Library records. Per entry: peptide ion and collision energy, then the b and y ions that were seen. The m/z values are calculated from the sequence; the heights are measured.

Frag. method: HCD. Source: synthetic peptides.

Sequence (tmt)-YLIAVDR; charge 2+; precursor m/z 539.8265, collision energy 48
<pre>
| 175.119 | 9999 | y1
| 290.146 | 600 | y2
| 389.214 | 300 | y3
| 393.234 | 5097 | b1
| 460.251 | 700 | y4
| 506.318 | 5097 | b2
| 573.336 | 400 | y5
| 619.402 | 2400 | b3
| 686.420 | 500 | y6
| 690.439 | 1100 | b4
</pre>

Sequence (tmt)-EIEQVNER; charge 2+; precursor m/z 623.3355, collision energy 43
<pre>
| 175.119 | 9999 | y1
| 304.162 | 1200 | y2
| 359.213 | 6801 | b1
| 418.204 | 800 | y3
| 472.297 | 3401 | b2
| 517.273 | 700 | y4
| 601.339 | 4799 | b3
| 645.331 | 1600 | y5
| 729.398 | 4299 | b4
| 774.374 | 800 | y6
| 828.466 | 900 | b5
| 887.458 | 1500 | y7
| 942.509 | 500 | b6
</pre>

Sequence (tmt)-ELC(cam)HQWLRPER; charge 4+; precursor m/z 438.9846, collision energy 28
<pre>
| 175.119 | 769 | y1
| 359.213 | 1538 | b1
| 374.537 | 2307 | y8^3+
| 385.197 | 1538 | b4^2+
| 401.214 | 1538 | y3
| 428.743 | 6152 | y6^2+
| 449.226 | 2307 | b5^2+
| 472.297 | 3076 | b2
| 492.772 | 9999 | y7^2+
| 561.302 | 5385 | y8^2+
| 632.328 | 2307 | b3
</pre>

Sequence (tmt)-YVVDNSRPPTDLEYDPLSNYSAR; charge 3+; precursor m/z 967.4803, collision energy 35
<pre>
| 175.119 | 1300 | y1
| 246.156 | 300 | y2
| 333.188 | 200 | y3
| 393.234 | 1899 | b1
| 492.302 | 1600 | b2
| 496.251 | 400 | y4
| 532.290 | 700 | b7^2+
| 591.370 | 600 | b3
| 593.280 | 200 | y10^2+
| 610.294 | 300 | y5
| 697.326 | 300 | y6
| 706.397 | 1800 | b4
| 737.380 | 2300 | b11^2+
| 793.922 | 200 | b12^2+
| 820.440 | 400 | b5
| 858.444 | 600 | b13^2+
| 907.472 | 9999 | b6
| 919.434 | 300 | y16^2+
| 939.975 | 300 | b14^2+
| 997.484 | 2099 | y17^2+
| 1022.490 | 300 | y9
| 1063.573 | 200 | b7
| 1098.022 | 400 | y19^2+
| 1185.553 | 400 | y10
| 1254.604 | 200 | y22^2+
| 1314.596 | 300 | y11
| 1363.661 | 200 | b22^2+
| 1427.680 | 900 | y12
| 1837.860 | 700 | y16
</pre>

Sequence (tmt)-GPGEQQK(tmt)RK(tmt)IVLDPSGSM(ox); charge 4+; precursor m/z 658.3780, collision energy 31
<pre>
| 166.053 | 3601 | y1
| 253.085 | 1600 | y2
| 310.107 | 600 | y3
| 494.192 | 2400 | y5
| 570.308 | 400 | b4
| 637.070 | 400 | b11^3+
| 674.765 | 400 | b12^3+
| 713.107 | 9999 | b13^3+
| 774.468 | 1200 | b15^3+
| 793.476 | 1600 | b16^3+
| 822.486 | 1400 | b17^3+
</pre>

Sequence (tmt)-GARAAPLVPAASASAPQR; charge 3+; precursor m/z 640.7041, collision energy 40
<pre>
| 175.119 | 2500 | y1
| 257.669 | 1000 | b3^2+
| 287.192 | 100 | b1
| 293.187 | 500 | b4^2+
| 303.178 | 100 | y2
| 328.706 | 1000 | b5^2+
| 358.229 | 200 | b2
| 377.232 | 3100 | b6^2+
| 400.230 | 1800 | y3
| 433.774 | 5898 | b7^2+
| 471.267 | 800 | y4
| 478.251 | 400 | y10^2+
| 483.308 | 3200 | b8^2+
| 514.330 | 400 | b3
| 531.835 | 1000 | b9^2+
| 558.299 | 1899 | y5
| 567.353 | 1500 | b10^2+
| 585.367 | 200 | b4
| 602.872 | 900 | b11^2+
| 629.337 | 1600 | y6
| 646.388 | 700 | b12^2+
| 656.404 | 600 | b5
| 681.906 | 200 | b13^2+
| 716.369 | 3300 | y7
| 725.422 | 200 | b14^2+
| 753.457 | 400 | b6
| 787.406 | 4199 | y8
| 858.443 | 4299 | y9
| 866.541 | 3701 | b7
| 873.497 | 200 | b17^2+
| 955.496 | 9999 | y10
| 965.609 | 2400 | b8
| 1054.564 | 600 | y11
| 1133.699 | 100 | b10
| 1167.648 | 100 | y12
| 1264.701 | 500 | y13
| 1335.738 | 200 | y14
| 1406.775 | 100 | y15
</pre>

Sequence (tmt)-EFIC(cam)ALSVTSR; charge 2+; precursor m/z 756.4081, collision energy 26
<pre>
| 175.119 | 5200 | y1
| 262.151 | 700 | y2
| 359.213 | 9999 | b1
| 363.199 | 1400 | y3
| 462.267 | 1200 | y4
| 506.281 | 6298 | b2
| 549.299 | 2700 | y5
| 619.365 | 6201 | b3
| 662.383 | 1800 | y6
| 733.420 | 3601 | y7
| 779.396 | 3000 | b4
| 850.433 | 3999 | b5
| 893.451 | 7402 | y8
| 963.517 | 5600 | b6
| 1006.535 | 5497 | y9
| 1050.549 | 3501 | b7
| 1149.618 | 1800 | b8
| 1153.603 | 9701 | y10
| 1250.665 | 1300 | b9
| 1337.697 | 1200 | b10
</pre>

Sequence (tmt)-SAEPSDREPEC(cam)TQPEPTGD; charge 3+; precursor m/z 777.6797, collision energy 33
<pre>
| 134.045 | 200 | y1
| 191.066 | 300 | y2
| 292.114 | 1700 | y3
| 317.202 | 300 | b1
| 388.239 | 300 | b2
| 389.167 | 9999 | y4
| 486.751 | 400 | b7^2+
| 517.282 | 2500 | b3
| 551.272 | 1100 | b8^2+
| 615.262 | 1800 | y6
| 664.320 | 1700 | b10^2+
| 744.335 | 1400 | b11^2+
| 794.859 | 1999 | b12^2+
| 816.394 | 1100 | b6
| 858.888 | 9101 | b13^2+
| 907.415 | 600 | b14^2+
| 971.936 | 8998 | b15^2+
| 1101.537 | 300 | b8
</pre>

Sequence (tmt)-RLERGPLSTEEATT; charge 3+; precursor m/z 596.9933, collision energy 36
<pre>
| 120.066 | 3100 | y1
| 221.113 | 1999 | y2
| 386.271 | 300 | b1
| 392.753 | 100 | b4^2+
| 421.264 | 100 | b5^2+
| 526.332 | 200 | b7^2+
| 569.848 | 200 | b8^2+
| 620.372 | 400 | b9^2+
| 628.398 | 300 | b3
| 684.893 | 4099 | b10^2+
| 749.415 | 9999 | b11^2+
| 784.933 | 3999 | b12^2+
| 835.457 | 500 | b13^2+
</pre>

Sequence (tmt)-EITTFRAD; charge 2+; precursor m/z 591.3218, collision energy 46
<pre>
| 134.045 | 1400 | y1
| 205.082 | 1000 | y2
| 359.213 | 9999 | b1
| 361.183 | 1100 | y3
| 472.297 | 5600 | b2
| 508.251 | 1000 | y4
| 573.345 | 5898 | b3
| 609.299 | 700 | y5
| 674.392 | 4299 | b4
| 710.347 | 1000 | y6
| 821.461 | 900 | b5
| 823.431 | 1999 | y7
</pre>

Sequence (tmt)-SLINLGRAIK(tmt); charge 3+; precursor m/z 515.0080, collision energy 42
<pre>
| 317.202 | 4047 | b1
| 358.753 | 476 | y4^2+
| 376.276 | 9999 | y1
| 387.263 | 714 | y5^2+
| 430.286 | 8808 | b2
| 443.805 | 714 | y6^2+
| 489.360 | 4523 | y2
| 492.314 | 4047 | b7^2+
| 500.827 | 952 | y7^2+
| 527.832 | 952 | b8^2+
| 543.370 | 5478 | b3
| 557.369 | 1190 | y8^2+
| 560.397 | 5952 | y3
| 584.374 | 714 | b9^2+
| 613.911 | 1190 | y9^2+
| 657.413 | 8808 | b4
| 770.497 | 952 | b5
| 773.519 | 238 | y5
| 827.519 | 952 | b6
| 983.620 | 714 | b7
| 1000.646 | 476 | y7
</pre>

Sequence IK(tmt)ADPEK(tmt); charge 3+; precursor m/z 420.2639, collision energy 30
<pre>
| 236.178 | 800 | b2^2+
| 271.697 | 200 | b3^2+
| 301.689 | 8398 | y3^2+
| 329.210 | 700 | b4^2+
| 359.203 | 400 | y4^2+
| 376.276 | 5400 | y1
| 471.349 | 3798 | b2
| 505.318 | 5600 | y2
| 542.386 | 1400 | b3
| 573.350 | 1400 | y6^2+
| 602.371 | 9999 | y3
| 657.413 | 5297 | b4
| 717.398 | 300 | y4
</pre>